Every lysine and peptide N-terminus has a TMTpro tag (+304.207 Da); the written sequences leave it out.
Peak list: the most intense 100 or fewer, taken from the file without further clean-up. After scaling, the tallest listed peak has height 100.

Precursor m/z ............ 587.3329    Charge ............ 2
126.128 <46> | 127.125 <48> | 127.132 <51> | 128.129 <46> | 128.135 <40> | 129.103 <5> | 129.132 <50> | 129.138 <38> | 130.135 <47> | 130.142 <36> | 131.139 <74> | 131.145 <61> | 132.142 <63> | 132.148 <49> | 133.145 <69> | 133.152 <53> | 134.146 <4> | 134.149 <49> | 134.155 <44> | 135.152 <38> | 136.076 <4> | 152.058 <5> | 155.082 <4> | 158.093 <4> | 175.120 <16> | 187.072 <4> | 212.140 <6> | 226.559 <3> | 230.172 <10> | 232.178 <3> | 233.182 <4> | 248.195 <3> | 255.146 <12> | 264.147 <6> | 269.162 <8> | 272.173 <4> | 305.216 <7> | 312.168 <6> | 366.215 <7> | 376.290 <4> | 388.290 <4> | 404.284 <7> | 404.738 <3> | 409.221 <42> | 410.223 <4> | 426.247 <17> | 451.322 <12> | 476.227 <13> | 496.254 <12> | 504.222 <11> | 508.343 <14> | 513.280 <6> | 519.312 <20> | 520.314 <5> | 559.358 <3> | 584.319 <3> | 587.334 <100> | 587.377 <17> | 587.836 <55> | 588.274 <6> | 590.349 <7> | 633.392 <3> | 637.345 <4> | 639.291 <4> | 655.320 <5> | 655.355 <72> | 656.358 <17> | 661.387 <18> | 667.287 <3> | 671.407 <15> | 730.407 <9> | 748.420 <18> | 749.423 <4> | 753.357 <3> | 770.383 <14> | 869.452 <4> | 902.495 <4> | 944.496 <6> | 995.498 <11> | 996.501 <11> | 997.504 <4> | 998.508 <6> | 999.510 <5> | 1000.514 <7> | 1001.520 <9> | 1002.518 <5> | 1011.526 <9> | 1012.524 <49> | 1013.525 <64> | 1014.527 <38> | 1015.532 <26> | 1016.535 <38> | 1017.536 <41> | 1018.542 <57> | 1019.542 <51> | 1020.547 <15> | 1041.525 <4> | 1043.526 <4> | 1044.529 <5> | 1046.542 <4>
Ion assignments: y1 +R = 175.120 | y2 +P = 272.173 | y4 +PG = 426.247 | y5 +S = 513.280 | y6 +A = 584.319 | y7 +A = 655.355 | y8 +D = 770.383 | b1 +V = 404.284 | b2 +D = 519.312 | b3 +A = 590.349 | b4 +A = 661.387 | b5 +S = 748.420 | b7 +PG = 902.495 | y1-NH3 = 158.093 | y2-NH3 = 255.146 | y3-NH3 = 312.168 | y4-NH3 = 409.221 | y5-NH3 = 496.254 | y7-H2O = 637.345 | y8-NH3 = 753.357 | b5-H2O = 730.407 | a1 = 376.290 | a4 = 633.392 | prec++ = 587.334 | cleaved tag = 305.216 | reporter = 126.128 | reporter = 127.125 | reporter = 127.132 | reporter = 128.129 | reporter = 128.135 | reporter = 129.132 | reporter = 129.138 | reporter = 130.135 | reporter = 130.142 | reporter = 131.139 | reporter = 131.145 | reporter = 132.142 | reporter = 132.148 | reporter = 133.145 | reporter = 133.152 | reporter = 134.146 | reporter = 134.149 | reporter = 134.155 | reporter = 135.152 | y4-NH3 M+1 = 410.223 | b2 M+1 = 520.314 | prec++ M+1 = 587.836 | y7 M+1 = 656.358 | b5 M+1 = 749.423
Best candidate: VDAASPGPR (very high)
Chemical formula: C44[13C]7H85N13[15N]2O16; Calculated mass: 1172.6474 Da; Precursor error: +3.3 ppm; From protein: Bridge-like lipid transfer protein family member 1 (Bltp1, A2AAE1); Taxon: Mus musculus; Neutral mass: 1172.651 Da; Order not fixed by the main ion series: P6-G7

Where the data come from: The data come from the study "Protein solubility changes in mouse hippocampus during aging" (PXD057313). The sample material stems from Mus musculus. Hippocampal tissue fractions run on short gels, in-gel trypsin digestion, TMT18-plex labelling, pooled, basic pH RP fractionation, nano C18 90 min gradient LC-MS/MS on Orbitrap Exploris 480, data-dependent HCD. The sample: run type: fraction series; material: hippocampus; fraction: 27. Enzymatic digestion was performed using trypsin. Mass spectrometer Orbitrap Exploris 480, fragmentation HCD.